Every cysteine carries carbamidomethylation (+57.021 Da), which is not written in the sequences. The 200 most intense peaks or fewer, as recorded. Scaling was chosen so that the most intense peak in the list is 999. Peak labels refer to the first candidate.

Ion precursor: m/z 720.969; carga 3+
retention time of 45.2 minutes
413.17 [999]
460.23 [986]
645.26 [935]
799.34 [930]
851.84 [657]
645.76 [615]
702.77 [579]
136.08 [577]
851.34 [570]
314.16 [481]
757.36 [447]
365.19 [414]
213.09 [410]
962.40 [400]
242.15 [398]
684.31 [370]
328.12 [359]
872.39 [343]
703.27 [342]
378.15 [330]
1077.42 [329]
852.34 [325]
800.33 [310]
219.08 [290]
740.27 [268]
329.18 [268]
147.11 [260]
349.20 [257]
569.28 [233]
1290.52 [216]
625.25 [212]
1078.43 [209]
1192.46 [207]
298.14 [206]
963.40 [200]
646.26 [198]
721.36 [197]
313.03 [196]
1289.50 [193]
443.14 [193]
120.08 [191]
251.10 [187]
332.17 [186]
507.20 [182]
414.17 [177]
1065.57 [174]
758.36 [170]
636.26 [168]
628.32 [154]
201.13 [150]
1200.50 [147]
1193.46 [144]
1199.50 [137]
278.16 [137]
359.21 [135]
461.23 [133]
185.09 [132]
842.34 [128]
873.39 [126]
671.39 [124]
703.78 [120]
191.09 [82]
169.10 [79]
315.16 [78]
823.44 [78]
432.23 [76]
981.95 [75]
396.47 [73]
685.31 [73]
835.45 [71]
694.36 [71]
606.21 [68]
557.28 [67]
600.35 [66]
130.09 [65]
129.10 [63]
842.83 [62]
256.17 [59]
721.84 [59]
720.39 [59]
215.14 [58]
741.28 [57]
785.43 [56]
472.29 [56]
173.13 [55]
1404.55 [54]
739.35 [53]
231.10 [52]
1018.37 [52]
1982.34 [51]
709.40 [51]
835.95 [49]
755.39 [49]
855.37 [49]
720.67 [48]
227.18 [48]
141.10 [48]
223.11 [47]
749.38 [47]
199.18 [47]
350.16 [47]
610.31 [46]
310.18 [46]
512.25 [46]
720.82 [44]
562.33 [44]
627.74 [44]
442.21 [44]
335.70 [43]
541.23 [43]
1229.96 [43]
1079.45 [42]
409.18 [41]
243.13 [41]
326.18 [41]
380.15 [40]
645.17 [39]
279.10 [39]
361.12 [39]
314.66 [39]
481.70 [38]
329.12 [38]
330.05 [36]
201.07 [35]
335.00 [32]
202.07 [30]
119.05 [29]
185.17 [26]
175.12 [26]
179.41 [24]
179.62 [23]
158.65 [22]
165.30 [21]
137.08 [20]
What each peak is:
120.08  imm F
129.10  y(1)-H2O
130.09  y(1)-NH3
136.08  imm Y
137.08  imm Y isotope
141.10  int. PA-CO
147.11  y(1)
169.10  int. PA
173.13  int. SI-CO
185.09  int. DP-CO
191.09  a(2)
201.07  b(2)-H2O
201.13  int. SI
213.09  int. DP
219.08  b(2)
242.15  int. IQ
251.10  int. DY-CO
278.16  y(2)
279.10  int. DY
298.14  int. PAE
314.16  b(3)-H2O
315.16  b(3)-H2O isotope
328.12  int. DPD
329.12  int. DPD isotope
329.18  int. SIQ
332.17  b(3)
365.19  y(3)
413.17  int. PAED
414.17  int. PAED isotope
432.23  a(4)
442.21  b(4)-H2O
443.14  int. DPDD
460.23  b(4)
461.23  b(4) isotope
481.70  y(8)++
512.25  y(4)
557.28  b(5)
569.28  y(5)
606.21  int. PDDYD
610.31  b(6)-H2O
625.25  int. PAEDPD
628.32  b(6)
636.26  y(11)-H2O++
645.26  y(11)++
645.76  y(11)++ isotope
646.26  y(11)++ 2nd isotope
684.31  y(6)
685.31  y(6) isotope
702.77  y(12)++
703.27  y(12)++ isotope
703.78  y(12)++ 2nd isotope
739.35  b(7)-H2O
757.36  b(7)
758.36  b(7) isotope
799.34  y(7)
800.33  y(7) isotope
842.34  y(15)-H2O++
842.83  y(15)-H2O++ isotope
851.34  y(15)++
851.84  y(15)++ isotope
852.34  y(15)++ 2nd isotope
855.37  b(8)-NH3
872.39  b(8)
873.39  b(8) isotope
962.40  y(8)
963.40  y(8) isotope
1077.42  y(9)
1078.43  y(9) isotope
1192.46  y(10)
1193.46  y(10) isotope
1199.50  b(11)
1200.50  b(11) isotope
1289.50  y(11)
1404.55  y(12)
Peptide call: MSIQPAEDPDDYDDGFSMK
Est. probability: 99%
Modified residues: none
Elemental formula: C91H133N21O36S2
Share of listed intensity explained: 81%
Cleavages seen: 17 of 18
From protein: SWI/SNF-related matrix-associated actin-dependent regulator of chromatin subfamily E member 1 (SMARCE1, Q969G3)
Location: 171-189
Species: Homo sapiens
Residues whose order the peaks leave open: M1-S2

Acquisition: Sample: Homo sapiens. Fragmentation: HCD.